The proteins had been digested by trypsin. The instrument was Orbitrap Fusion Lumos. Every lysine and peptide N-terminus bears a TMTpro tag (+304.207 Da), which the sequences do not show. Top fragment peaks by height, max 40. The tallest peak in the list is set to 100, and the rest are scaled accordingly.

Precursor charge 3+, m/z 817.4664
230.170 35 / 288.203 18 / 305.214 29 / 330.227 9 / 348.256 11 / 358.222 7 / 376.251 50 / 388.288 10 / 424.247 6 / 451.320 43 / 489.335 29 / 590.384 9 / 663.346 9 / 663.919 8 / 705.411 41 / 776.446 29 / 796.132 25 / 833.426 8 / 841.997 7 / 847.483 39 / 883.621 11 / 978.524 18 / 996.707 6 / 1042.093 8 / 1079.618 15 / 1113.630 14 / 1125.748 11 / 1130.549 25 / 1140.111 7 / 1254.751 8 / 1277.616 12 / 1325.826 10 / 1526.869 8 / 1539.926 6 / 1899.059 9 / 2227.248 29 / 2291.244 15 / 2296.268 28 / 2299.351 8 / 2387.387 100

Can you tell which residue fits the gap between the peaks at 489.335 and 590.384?
The peaks are 101.049 apart, matching threonine (T) with residue mass 101.048.

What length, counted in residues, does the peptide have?
It contains 14 residues.

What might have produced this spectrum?
AITDAAMM(ox)AEELKK [0.98]

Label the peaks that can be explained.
{"451.320": "y1", "883.621": "y2", "996.707": "y3", "1125.748": "y4", "1325.826": "y6", "376.251": "b1", "489.335": "b2", "590.384": "b3", "705.411": "b4", "776.446": "b5", "847.483": "b6", "978.524": "b7", "348.256": "a1", "796.132": "parent-CH4SO+++", "305.214": "whole tag"}

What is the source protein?
Myosin-2 (Myh2, G3UW82), residues 1765 to 1778 (not unique: other genes encoding it, 8).